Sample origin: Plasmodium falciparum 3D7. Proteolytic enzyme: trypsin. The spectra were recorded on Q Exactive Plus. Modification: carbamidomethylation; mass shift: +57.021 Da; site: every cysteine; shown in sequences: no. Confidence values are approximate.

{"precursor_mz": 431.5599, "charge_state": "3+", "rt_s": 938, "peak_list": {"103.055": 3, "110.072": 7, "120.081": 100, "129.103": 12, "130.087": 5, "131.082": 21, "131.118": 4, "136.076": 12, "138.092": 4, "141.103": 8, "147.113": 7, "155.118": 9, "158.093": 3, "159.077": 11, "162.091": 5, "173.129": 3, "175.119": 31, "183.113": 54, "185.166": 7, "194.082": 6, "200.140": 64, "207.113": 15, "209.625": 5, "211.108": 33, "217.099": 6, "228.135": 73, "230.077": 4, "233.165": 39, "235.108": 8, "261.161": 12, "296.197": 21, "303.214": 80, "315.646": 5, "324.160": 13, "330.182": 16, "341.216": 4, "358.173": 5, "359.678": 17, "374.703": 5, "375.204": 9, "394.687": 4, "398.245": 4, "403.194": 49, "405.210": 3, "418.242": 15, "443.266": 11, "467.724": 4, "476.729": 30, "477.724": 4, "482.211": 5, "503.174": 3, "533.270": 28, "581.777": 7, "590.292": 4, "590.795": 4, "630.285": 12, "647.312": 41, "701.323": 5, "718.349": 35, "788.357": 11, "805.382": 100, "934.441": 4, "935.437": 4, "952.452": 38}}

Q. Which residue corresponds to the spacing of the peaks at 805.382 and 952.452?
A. The peaks are 147.070 apart, matching phenylalanine (F) with residue mass 147.068.

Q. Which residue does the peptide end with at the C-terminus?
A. Arginine (R).

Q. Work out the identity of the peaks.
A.
* 120.081 = imm. F
* 131.082 = SA-CO internal
* 158.093 = y1-NH3
* 159.077 = SA internal
* 175.119 = y1
* 200.140 = a2
* 207.113 = FS-CO internal
* 209.625 = y3++
* 211.108 = b2-NH3
* 217.099 = FS-H2O internal
* 228.135 = b2
* 230.077 = ND internal
* 233.165 = LF-CO internal
* 235.108 = FS internal
* 261.161 = LF internal
* 303.214 = y2
* 315.646 = y5-NH3++
* 324.160 = y5++
* 341.216 = b3
* 359.678 = y6++
* 375.204 = NLF internal
* 403.194 = y7++
* 418.242 = y3
* 467.724 = y8-H2O++
* 476.729 = y8++
* 533.270 = y4
* 581.777 = y10-NH3++
* 590.292 = y10++
* 590.795 = y10++ isotope
* 630.285 = y5-NH3
* 647.312 = y5
* 701.323 = y6-NH3
* 718.349 = y6
* 788.357 = y7-NH3
* 805.382 = y7
* 934.441 = y8-H2O
* 935.437 = y8-H2O isotope
* 952.452 = y8

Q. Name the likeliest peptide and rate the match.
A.
#1 LNLFSANDDKR, almost certain